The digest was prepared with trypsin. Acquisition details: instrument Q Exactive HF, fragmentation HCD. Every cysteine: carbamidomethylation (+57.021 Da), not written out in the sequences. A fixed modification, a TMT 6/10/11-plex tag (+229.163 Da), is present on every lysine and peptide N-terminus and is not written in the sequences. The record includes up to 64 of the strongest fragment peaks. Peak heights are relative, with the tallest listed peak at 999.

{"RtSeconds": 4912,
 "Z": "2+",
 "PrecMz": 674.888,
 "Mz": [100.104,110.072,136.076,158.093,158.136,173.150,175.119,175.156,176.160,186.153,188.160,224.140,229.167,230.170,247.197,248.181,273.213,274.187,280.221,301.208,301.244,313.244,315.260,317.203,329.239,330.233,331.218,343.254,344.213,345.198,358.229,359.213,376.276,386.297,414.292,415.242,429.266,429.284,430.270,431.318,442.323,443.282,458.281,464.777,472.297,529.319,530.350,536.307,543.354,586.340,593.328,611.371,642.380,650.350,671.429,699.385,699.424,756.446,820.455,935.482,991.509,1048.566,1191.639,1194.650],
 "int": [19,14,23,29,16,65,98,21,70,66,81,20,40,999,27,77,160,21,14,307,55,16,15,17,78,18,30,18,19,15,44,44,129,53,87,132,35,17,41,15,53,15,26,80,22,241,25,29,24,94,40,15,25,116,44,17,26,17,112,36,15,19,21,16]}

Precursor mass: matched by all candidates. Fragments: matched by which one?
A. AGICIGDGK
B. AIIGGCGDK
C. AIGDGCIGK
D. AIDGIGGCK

(D)

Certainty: 99%
Assigned peaks: [(230.170, "cleaved tag"), (273.213, "a1"), (301.208, "b1"), (376.276, "y1"), (386.297, "a2"), (414.292, "b2"), (529.319, "b3"), (536.307, "y2"), (586.340, "b4"), (593.328, "y3"), (650.350, "y4"), (671.429, "a5"), (699.424, "b5"), (756.446, "b6"), (820.455, "y6"), (935.482, "y7"), (1048.566, "y8")]